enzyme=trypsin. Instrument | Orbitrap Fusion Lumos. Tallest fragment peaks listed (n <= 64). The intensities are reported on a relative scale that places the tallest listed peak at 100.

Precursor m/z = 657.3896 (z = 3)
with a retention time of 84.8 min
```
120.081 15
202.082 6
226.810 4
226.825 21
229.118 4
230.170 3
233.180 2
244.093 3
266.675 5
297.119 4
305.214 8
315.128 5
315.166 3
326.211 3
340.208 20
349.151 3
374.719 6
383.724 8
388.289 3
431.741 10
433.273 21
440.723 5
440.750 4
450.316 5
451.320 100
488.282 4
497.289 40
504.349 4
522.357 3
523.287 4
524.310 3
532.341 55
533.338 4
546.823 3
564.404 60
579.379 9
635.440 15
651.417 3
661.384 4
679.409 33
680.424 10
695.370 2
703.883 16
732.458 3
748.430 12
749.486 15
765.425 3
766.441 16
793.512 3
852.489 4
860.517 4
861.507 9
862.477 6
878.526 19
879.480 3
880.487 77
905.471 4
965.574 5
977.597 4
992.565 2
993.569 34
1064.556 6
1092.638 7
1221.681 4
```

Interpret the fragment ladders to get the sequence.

The neutral mass of the precursor (m/z 657.3896, 3+) is 1969.147 Da.

y series, C-terminal end first, starting from the mass of water plus a proton (19.018):
y1 451.320: +432.302 = K(+304.21)
y2 564.404: +113.084 = L/I
y3 635.440: +71.036 = A
y4 749.486: +114.046 = N
y5 878.526: +129.040 = E
y6 977.597: +99.071 = V
What remains between the final y ion and the whole peptide (MH+)? 992.56 = residues not identified by this step

b ladder (N-terminus first), start = proton (1.007):
b1 433.273: +432.266 = Q with the terminal +304.21
b2 532.341: +99.068 = V
b3 679.409: +147.068 = F
b4 766.441: +87.032 = S
b5 880.487: +114.046 = N
b6 993.569: +113.082 = L/I
b7 1092.638: +99.069 = V
b8 1221.681: +129.043 = E

Calculated mass 1969.149 Da; matched peptide [+304.2071]-QVFSNLVENAIK[+304.2071]. Caveat: nothing in these steps tells L from I.

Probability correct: 99%
Fragment annotation: [(120.08, "Imm-F"), (202.08, "int(SN)"), (229.12, "int(VE)"), (244.09, "int(EN)"), (297.12, "int(ENA-H2O)"), (305.21, "tag ion"), (315.13, "int(ENA)"), (315.17, "int(SNL)"), (349.15, "int(FSN)"), (433.27, "b_1"), (451.32, "y_1"), (504.35, "a_2"), (532.34, "b_2"), (564.40, "y_2"), (635.44, "y_3"), (651.42, "a_3"), (679.41, "b_3"), (732.46, "y_4-NH3"), (748.43, "b_4-H2O"), (749.49, "y_4"), (766.44, "b_4"), (852.49, "a_5"), (860.52, "y_5-H2O"), (861.51, "y_5-NH3"), (862.48, "b_5-H2O"), (878.53, "y_5"), (880.49, "b_5"), (965.57, "a_6"), (977.60, "y_6"), (993.57, "b_6"), (1092.64, "b_7"), (1221.68, "b_8")]